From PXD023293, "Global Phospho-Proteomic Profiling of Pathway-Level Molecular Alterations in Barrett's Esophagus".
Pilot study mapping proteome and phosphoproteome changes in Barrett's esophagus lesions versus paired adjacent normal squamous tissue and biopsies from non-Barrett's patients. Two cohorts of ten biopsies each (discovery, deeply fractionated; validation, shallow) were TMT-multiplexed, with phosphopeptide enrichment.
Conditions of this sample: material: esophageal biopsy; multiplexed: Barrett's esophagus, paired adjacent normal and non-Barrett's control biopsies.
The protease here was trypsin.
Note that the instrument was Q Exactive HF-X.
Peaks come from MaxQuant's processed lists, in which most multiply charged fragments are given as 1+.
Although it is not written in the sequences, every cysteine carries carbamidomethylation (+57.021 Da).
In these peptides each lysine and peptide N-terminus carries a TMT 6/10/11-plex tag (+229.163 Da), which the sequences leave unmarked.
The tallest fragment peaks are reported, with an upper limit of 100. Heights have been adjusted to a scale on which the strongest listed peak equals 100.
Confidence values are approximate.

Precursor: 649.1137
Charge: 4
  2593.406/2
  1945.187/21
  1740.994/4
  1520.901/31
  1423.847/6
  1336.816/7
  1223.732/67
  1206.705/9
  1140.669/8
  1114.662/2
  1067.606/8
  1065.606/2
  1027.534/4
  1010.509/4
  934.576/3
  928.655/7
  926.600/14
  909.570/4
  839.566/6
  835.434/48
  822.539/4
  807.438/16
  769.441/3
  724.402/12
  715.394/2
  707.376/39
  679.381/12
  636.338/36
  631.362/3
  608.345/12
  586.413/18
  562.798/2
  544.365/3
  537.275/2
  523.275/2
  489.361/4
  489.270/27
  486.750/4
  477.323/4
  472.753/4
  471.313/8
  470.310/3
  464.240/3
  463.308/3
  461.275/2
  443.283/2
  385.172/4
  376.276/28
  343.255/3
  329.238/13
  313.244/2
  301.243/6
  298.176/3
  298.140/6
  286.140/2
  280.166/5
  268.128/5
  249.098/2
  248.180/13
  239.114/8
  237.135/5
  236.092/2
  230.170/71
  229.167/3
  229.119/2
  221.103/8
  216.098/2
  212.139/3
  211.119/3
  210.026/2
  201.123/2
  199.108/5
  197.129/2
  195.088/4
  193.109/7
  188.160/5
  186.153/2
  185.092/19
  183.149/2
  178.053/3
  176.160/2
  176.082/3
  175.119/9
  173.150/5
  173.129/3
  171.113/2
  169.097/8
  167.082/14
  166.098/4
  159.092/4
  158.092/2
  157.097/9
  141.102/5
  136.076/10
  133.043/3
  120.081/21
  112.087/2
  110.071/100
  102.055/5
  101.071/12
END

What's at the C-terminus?
Lysine, written K.

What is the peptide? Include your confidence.
VCFAQHTPSLPAESPRPLK - confident, 99%

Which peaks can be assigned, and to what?
376.276 is y1+, 489.361 is y2+, 586.413 is y3+, 839.566 is y5+, 926.600 is y6+, 1223.732 is y9+, 1336.816 is y10+, 1423.847 is y11+, 1520.901 is y12+, 329.238 is b1+, 489.270 is b2+, 636.338 is b3+, 707.376 is b4+, 835.434 is b5+, 486.750 is b6++, 537.275 is b7++, 822.539 is y5-NH3+, 909.570 is y6-NH3+, 1206.705 is y9-NH3+, 1740.994 is y14-H2O+, 301.243 is a1+, 461.275 is a2+, 608.345 is a3+, 679.381 is a4+, 807.438 is a5+, 141.102 is int. PA-CO, 157.097 is int. PS-CO, 167.082 is int. PS-H2O, 169.097 is int. PA, 171.113 is int. TP-CO, 173.129 is int. SL-CO, 185.092 is int. PS, 199.108 is int. TP, 201.123 is int. SL, 211.119 is int. HT-CO, 221.103 is int. HT-H2O, 239.114 is int. HT, 268.128 is int. TPS-H2O, 280.166 is int. PSL-H2O, 286.140 is int. TPS, 298.140 is int. PAE, 298.176 is int. PSL, 385.172 is int. PAES, 101.071 is Imm-Q, 102.055 is Imm-E, 110.071 is Imm-H, 112.087 is Imm-R-NH3, 120.081 is Imm-F, 133.043 is Imm-C(cam), 230.170 is tag ion

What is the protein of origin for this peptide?
H(+)/Cl(-) exchange transporter 3 (CLCN3, P51790), residues 732 to 750.